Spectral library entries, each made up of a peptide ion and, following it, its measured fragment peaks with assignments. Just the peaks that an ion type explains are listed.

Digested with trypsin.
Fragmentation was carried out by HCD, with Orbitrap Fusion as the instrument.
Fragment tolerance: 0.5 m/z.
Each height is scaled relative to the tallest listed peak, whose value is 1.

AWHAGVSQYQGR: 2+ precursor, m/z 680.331
110.2  0.20 (imm. H)
136.2  0.09 (imm. Y)
175.2  0.04 (y1)
258.1  0.04 (b2)
377.3  0.05 (b3-H2O)
395.3  0.43 (b3)
396.3  0.07 (b3 M+1)
466.3  0.10 (b4)
467.3  0.04 (b4 M+1)
523.4  0.13 (y4 or b5)
543.1  0.09 (y10-H2O++)
552.0  1.00 (y10++)
622.5  0.11 (b6)
651.5  0.05 (y5)
671.7  0.23 (parent-H2O++)
738.5  0.29 (y6)
739.4  0.09 (y6 M+1)
894.6  0.64 (y8)
895.6  0.29 (y8 M+1)
965.6  0.68 (y9)
966.6  0.37 (y9 M+1)
1102.7  0.14 (y10)
1103.7  0.09 (y10 M+1)
Conf.: 99%

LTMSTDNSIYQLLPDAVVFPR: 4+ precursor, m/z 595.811
120.1  0.09 (imm. F)
136.1  0.53 (imm. Y)
175.2  0.13 (y1)
187.2  0.08 (a2)
215.2  0.15 (b2)
255.1  0.10 (y2-NH3)
272.2  0.24 (y2)
328.2  0.08 (b3-H2O)
405.3  0.25 (a4)
419.3  0.49 (y3)
420.3  0.12 (y3 M+1)
450.9  0.44 (y8++)
507.5  0.07 (y9++)
518.4  1.00 (y4)
519.4  0.35 (y4 M+1)
617.4  0.22 (y5)
631.4  0.07 (b6-H2O)
684.5  0.06 (b12++)
688.5  0.36 (y6)
689.4  0.15 (y6 M+1)
763.4  0.06 (b7)
803.5  0.14 (y7)
832.4  0.11 (b8-H2O)
850.4  0.14 (b8)
851.3  0.07 (b8 M+1)
900.5  0.88 (y8)
945.5  0.11 (b9-H2O)
963.6  0.12 (b9)
1013.6  0.11 (y9)
1014.6  0.09 (y9 M+1)
1126.6  0.12 (y10 or b10)
Conf.: 99%

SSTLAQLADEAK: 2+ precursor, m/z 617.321
129.2  0.15 (y1-H2O)
147.2  0.13 (y1 or a2)
175.1  0.13 (b2)
200.2  0.06 (y2-H2O)
218.2  0.12 (y2)
258.2  0.42 (b3-H2O)
276.1  0.15 (b3)
347.3  0.10 (y3)
361.3  0.06 (a4)
371.3  0.15 (b4-H2O)
442.3  0.08 (b5-H2O)
462.3  0.15 (y4)
521.5  0.11 (y10-H2O++)
533.4  0.26 (y5)
534.4  0.09 (y5 M+1)
560.4  0.53 (a6)
628.3  0.06 (y6-H2O)
646.5  0.38 (y6)
647.3  0.11 (y6 M+1)
755.5  0.07 (b8-NH3)
756.5  0.12 (y7-H2O)
757.4  0.26 (y7-NH3)
758.4  0.06 (y7-NH3 M+1)
774.5  0.42 (y7)
775.5  0.12 (y7 M+1)
845.5  1.00 (y8)
846.5  0.38 (y8 M+1)
958.6  0.25 (y9)
959.5  0.12 (y9 M+1)
1059.7  0.10 (y10)
1060.6  0.08 (y10 M+1)
Conf.: 99%